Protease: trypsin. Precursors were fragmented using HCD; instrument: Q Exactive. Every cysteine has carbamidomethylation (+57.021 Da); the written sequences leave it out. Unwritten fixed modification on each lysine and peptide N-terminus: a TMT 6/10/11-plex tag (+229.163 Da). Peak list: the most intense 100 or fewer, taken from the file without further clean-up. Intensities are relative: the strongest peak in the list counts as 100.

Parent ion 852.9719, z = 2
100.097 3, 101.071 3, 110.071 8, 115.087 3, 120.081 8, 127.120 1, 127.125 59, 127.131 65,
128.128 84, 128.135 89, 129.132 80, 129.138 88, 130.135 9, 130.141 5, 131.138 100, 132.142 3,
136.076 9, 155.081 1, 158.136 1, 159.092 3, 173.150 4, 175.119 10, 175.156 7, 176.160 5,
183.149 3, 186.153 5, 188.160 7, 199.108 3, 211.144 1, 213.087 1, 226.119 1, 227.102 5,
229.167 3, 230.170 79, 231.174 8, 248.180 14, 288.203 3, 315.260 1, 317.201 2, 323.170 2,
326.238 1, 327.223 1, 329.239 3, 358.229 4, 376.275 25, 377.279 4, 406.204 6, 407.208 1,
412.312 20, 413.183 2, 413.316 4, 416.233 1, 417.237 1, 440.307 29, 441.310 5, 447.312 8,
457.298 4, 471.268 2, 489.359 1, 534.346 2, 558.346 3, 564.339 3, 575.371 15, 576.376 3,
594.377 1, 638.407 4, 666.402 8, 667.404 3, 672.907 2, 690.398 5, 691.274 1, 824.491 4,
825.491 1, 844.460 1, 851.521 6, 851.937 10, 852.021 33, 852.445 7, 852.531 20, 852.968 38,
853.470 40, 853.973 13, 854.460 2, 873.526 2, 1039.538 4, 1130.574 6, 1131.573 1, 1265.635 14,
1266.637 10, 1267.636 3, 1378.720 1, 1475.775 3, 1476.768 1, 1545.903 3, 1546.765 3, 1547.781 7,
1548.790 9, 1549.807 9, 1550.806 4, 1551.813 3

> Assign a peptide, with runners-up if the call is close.
PLPEWYDQAK 99%

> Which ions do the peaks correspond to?
376.28 = y1 | 447.31 = y2 | 575.37 = y3 | 690.40 = y4 | 1039.54 = y6 | 1265.64 = y8 | 1378.72 = y9 | 327.22 = b1 | 440.31 = b2 | 666.40 = b4 | 1130.57 = b7 | 558.35 = y3-NH3 | 412.31 = a2 | 638.41 = a4 | 844.46 = p-NH3(2+) | 852.97 = p(2+) | 413.18 = internal-PEW | 691.27 = internal-PEWYD | 101.07 = Q immonium | 136.08 = Y immonium | 159.09 = W immonium | 230.17 = tag ion | 127.12 = reporter | 127.13 = reporter | 127.13 = reporter | 128.13 = reporter | 128.14 = reporter | 129.13 = reporter | 129.14 = reporter | 130.14 = reporter | 130.14 = reporter | 131.14 = reporter | 132.14 = reporter 13C | 231.17 = tag ion 13C | 377.28 = y1 13C | 413.32 = a2 13C | 441.31 = b2 13C | 576.38 = y3 13C | 667.40 = b4 13C | 853.47 = p(2+) 13C | 853.97 = p(2+) 13C2 | 1131.57 = b7 13C | 1266.64 = y8 13C | 1267.64 = y8 13C2

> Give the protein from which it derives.
Alpha-L-fucosidase (FUCA2, I3IVT2), residues 34 to 43.

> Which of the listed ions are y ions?
y1, y2, y3, y4, y6, y8 and y9.

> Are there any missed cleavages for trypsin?
Missed cleavages: none.

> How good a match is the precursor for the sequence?
Calculated m/z 852.9717 implies an error of +0.2 ppm.